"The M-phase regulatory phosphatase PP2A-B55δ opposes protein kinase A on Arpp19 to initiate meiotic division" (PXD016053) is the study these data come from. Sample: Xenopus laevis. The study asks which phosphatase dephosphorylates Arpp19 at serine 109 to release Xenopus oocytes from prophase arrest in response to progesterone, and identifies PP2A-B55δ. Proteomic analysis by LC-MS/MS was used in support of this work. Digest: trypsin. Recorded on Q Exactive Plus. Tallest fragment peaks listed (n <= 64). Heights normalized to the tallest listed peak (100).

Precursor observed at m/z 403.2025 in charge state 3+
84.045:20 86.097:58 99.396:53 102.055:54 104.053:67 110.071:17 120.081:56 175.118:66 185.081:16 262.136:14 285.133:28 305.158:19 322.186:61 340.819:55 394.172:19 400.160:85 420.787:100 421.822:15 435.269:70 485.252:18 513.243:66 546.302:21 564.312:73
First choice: FHDLMELFR
Reliability: 99%
Alternatives: nothing close
Modified residues: none
Calculated mass: 1206.5856 Da
Precursor error: +0.1 ppm
Intensity explained: 72%
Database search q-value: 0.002
Specificity: one end was not made by the enzyme
Fragment annotation:
400.160 → b3
564.312 → y4
435.269 → y3
104.053 → imm. M
175.118 → y1
513.243 → b4
322.186 → y2
86.097 → imm. L/I
120.081 → imm. F
102.055 → imm. E
285.133 → b2
546.302 → y4-H2O
84.045 → imm. E-H2O
305.158 → y2-NH3
110.071 → imm. H